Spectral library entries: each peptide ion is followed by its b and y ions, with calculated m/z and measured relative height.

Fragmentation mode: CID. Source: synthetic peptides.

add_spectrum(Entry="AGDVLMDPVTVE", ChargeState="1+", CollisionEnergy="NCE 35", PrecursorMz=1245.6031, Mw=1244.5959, mz=[456.2453,544.2977,587.2858,659.3246,702.3127,790.3651,898.4339,903.4492,999.4816,1002.5176,1098.5499], RelativeIntensity=[2,23,2,9,12,3,39,5,29,2,100], ann=["b5","y5","b6","y6","b7","y7","b9","y8","b10","y9","b11"])

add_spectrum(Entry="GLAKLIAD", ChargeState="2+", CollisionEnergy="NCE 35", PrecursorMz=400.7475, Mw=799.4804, mz=[134.0448,171.1128,205.0819,242.1499,315.6947,318.1660,334.2287,370.2449,372.2367,431.2500,483.3289,559.3450,596.4130,630.3821,667.4501], RelativeIntensity=[23,30,36,7,3,4,8,5,53,4,4,12,51,100,63], ann=["y1","b2","y2","b3","y6++","y3","b7++","b4","y7++","y4","b5","y5","b6","y6","b7"])

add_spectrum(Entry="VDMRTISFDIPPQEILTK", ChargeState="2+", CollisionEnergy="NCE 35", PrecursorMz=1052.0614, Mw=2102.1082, mz=[361.2445,474.3286,502.2442,803.4080,815.4007,828.4825,871.9427,879.4935,925.5353,928.4847,945.0137,950.4764,979.0086,1038.6194,1065.5034,1153.6464,1178.5874,1275.6401,1387.7467,1500.7516,1629.7941,1742.8782,1855.9623], RelativeIntensity=[1,2,1,1,3,3,2,1,33,2,100,2,1,16,20,2,32,2,2,1,3,2,2], ann=["y3","y4","b4","b7","b14++","y7","b15++","y15++","y8","b16++","y16++","b8","b17++","y9","b9","y10","b10","b11","y12","b13","b14","b15","b16"])